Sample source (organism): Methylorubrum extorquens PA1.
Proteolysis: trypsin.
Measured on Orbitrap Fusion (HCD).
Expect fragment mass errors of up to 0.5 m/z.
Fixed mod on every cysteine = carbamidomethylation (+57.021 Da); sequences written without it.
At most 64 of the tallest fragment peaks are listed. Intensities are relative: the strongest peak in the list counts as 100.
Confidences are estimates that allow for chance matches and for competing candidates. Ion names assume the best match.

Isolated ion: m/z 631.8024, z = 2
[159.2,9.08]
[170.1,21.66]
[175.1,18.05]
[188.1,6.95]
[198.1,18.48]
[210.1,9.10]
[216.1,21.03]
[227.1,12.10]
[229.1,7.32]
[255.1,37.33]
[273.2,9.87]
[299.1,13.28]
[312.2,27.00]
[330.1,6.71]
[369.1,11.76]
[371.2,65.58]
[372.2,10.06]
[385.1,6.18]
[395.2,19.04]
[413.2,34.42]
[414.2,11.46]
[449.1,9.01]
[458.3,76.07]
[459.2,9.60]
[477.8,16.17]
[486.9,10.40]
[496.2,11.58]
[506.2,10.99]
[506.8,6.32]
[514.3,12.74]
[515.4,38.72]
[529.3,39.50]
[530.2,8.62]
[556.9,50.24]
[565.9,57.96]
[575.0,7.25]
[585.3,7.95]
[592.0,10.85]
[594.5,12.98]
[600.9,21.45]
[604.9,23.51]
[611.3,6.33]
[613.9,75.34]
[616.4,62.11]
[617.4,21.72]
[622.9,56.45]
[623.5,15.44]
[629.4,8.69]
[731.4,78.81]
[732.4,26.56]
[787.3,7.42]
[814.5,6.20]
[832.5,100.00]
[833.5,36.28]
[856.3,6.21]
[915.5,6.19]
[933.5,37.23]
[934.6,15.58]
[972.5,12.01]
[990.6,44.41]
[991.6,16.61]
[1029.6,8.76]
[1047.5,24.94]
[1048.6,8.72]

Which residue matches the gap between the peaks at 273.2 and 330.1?
The gap equals 56.9 and corresponds to glycine (G), which has a residue mass of 57.0.

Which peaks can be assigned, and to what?
y1 +R at 175.1; y3 +PV at 371.2; y4 +S at 458.3; y5 +A at 529.3; y6 +S at 616.4; y7 +D at 731.4; y8 +T at 832.5; y9 +T at 933.5; y10 +G at 990.6; y11 +G at 1047.5; y12 2+ +T at 575.0; b3 +GGT at 216.1; b4 +G at 273.2; b5 +G at 330.1; y8-H2O at 814.5; y9-H2O at 915.5; b3-H2O at 198.1; b4-H2O at 255.1; b5-H2O at 312.2; b6-H2O at 413.2; b7-H2O at 514.3; b8-H2O at 629.4; b10-H2O at 787.3; a3 at 188.1; p-H2O 2+ at 622.9; y3 13C at 372.2; b6-H2O 13C at 414.2; y4 13C at 459.2; y5 13C at 530.2; y6 13C at 617.4; y7 13C at 732.4; y8 13C at 833.5; y9 13C at 934.6; y10 13C at 991.6; y11 13C at 1048.6

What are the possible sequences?
GGTGGTTDSASPVR (secure, 99%)

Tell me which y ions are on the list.
y1, y3, y4, y5, y6, y7, y8, y9, y10, y11 and y12.

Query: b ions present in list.
b3, b4 and b5.

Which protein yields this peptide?
Uncharacterized protein (KEC54_26645, A0AAX3WEB6), residues 33 to 46 (other genes whose proteins hold it: 1).

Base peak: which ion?
The m/z 832.5 peak is y8, meaning the last 8 residues (TDSASPVR), charge 1+.